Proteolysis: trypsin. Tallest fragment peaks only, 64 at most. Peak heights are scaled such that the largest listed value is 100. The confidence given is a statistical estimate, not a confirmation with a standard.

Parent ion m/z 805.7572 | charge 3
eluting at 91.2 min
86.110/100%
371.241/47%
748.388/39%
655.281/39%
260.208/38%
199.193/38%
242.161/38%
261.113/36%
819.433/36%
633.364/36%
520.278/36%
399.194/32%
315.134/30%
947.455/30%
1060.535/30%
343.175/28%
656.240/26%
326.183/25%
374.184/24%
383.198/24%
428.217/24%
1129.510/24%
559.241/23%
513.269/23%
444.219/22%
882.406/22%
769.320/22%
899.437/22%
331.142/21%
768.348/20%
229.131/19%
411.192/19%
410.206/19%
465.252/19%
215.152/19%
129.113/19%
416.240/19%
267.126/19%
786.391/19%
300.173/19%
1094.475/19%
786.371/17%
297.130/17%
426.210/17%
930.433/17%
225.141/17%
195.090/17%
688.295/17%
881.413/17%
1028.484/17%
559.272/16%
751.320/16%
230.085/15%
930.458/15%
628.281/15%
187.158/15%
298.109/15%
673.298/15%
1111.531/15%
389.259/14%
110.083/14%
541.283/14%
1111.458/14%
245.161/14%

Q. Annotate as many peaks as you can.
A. 520.278 [y4], 633.364 [y5], 748.388 [y6], 819.433 [y7], 410.206 [y7 2+], 947.455 [y8], 1060.535 [y9], 444.219 [b5], 559.241 [b6], 673.298 [b7], 786.371 [b8], 899.437 [b9], 1028.484 [b10], 1129.510 [b11], 371.241 [y3-H2O], 930.458 [y8-NH3], 465.252 [y8-H2O 2+], 426.210 [b5-H2O], 655.281 [b7-H2O], 656.240 [b7-NH3], 768.348 [b8-H2O], 769.320 [b8-NH3], 881.413 [b9-H2O], 882.406 [b9-NH3], 1111.531 [b11-H2O], 315.134 [int(QAD)], 428.217 [int(IQAD)]

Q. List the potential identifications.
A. TGDGIDNLLETILIQADIMELK [very strong, 99%]

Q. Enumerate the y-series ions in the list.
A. y4, y5, y6, y7, y8 and y9.

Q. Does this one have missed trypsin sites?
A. No site was missed.

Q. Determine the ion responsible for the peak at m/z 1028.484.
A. Ion b10 is the peak at m/z 1028.484: the first 10 residues (TGDGIDNLLE), charge 1+.

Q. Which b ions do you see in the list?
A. b5, b6, b7, b8, b9, b10 and b11.